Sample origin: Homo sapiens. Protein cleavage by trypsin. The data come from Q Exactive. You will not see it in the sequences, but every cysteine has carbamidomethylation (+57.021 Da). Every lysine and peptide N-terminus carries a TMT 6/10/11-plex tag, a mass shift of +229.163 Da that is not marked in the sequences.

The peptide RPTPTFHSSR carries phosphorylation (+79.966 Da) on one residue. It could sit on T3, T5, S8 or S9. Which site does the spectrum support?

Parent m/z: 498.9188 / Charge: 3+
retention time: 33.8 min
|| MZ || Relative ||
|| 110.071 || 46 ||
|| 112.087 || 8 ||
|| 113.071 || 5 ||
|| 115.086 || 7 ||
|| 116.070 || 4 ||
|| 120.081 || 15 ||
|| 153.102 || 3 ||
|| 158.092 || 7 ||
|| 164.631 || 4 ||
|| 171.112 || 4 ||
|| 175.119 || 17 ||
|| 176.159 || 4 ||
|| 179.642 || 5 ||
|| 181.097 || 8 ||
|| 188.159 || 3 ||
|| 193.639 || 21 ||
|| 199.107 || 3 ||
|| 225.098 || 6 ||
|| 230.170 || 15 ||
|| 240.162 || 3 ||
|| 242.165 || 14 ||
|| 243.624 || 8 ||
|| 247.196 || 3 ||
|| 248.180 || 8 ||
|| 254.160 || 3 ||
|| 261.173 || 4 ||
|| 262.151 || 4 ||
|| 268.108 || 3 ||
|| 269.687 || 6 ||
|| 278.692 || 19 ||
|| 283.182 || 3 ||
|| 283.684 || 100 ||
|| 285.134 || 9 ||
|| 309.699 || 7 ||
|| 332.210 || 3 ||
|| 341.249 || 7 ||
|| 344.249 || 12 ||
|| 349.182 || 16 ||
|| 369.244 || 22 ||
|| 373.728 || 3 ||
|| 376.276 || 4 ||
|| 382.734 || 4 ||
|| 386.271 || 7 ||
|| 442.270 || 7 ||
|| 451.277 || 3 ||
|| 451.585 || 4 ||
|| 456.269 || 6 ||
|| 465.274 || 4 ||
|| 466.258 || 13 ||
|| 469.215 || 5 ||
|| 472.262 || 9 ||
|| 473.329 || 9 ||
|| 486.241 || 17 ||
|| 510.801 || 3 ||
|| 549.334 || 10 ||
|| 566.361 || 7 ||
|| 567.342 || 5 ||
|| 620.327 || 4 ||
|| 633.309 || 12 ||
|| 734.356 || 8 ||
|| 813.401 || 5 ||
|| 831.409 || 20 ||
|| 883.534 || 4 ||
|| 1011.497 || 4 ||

With the modification at T3, the peptide reads RPT(ph)PTFHSSR. y6 at 734.356 and y7 at 831.409 will fit T3 but will not fit T5. Judged by y3 at 349.182, y4 at 486.241 and y7 at 831.409, the fit is to T3 and not to S8. What is seen for y3 at 349.182, y4 at 486.241 and y7 at 831.409 fits T3 and does not fit S9.

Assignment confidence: confident, 99%
Explained peaks: 283.684: b3-98(2+) | 110.071: immonium H | 193.639: b1(2+) | 831.409: y7 | 175.119: y1 | 486.241: y4 | 349.182: y3 | 230.170: tag ion | 120.081: immonium F | 242.165: b2(2+) | 466.258: p-98(3+) | 633.309: y5 | 285.134: int. FH | 243.624: y4(2+) | 734.356: y6 | 112.087: immonium R-17 | 181.097: int. PT-18 | 566.361: b3-98 | 158.092: y1-17 | 386.271: b1 | 225.098: int. HS | 456.269: b6-98(2+) | 813.401: y7-18 | 469.215: y4-17 | 1011.497: y9-98 | 262.151: y2 | 382.734: b5-98(2+) | 171.112: int. PT-28 | 332.210: b4-98(2+) | 199.107: int. PT